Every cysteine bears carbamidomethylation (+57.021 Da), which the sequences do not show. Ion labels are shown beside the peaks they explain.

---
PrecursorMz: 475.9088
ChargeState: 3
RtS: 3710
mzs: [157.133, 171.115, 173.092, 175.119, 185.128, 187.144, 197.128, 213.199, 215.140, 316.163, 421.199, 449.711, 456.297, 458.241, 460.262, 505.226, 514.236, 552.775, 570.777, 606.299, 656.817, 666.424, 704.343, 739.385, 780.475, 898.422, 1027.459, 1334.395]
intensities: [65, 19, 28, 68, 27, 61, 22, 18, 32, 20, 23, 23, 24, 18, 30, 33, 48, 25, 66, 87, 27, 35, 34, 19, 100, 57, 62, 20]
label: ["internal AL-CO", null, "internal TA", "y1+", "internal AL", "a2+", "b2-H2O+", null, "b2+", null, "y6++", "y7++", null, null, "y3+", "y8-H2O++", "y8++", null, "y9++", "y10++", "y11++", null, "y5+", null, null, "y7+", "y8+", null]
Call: LTALEGHEDWVR
How sure: 99%
Alternatives: none
Modifications: none
Theoretical neutral mass: 1424.7048 Da
Mass error: -0.2 ppm
Matched intensity: 73%
Backbone bonds with an ion: 9 of 11
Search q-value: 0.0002
Protein match: Elongator complex protein 2 (RvY_12719-1, A0A1D1VKH2)
Organism: Ramazzottius varieornatus

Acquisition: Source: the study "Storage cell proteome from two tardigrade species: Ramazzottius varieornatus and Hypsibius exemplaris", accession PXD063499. Species in the dataset: Ramazzottius varieornatus and Hypsibius exemplaris. The protein sample was treated with trypsin for digestion. Instrument and fragmentation method: Orbitrap Exploris 480, HCD.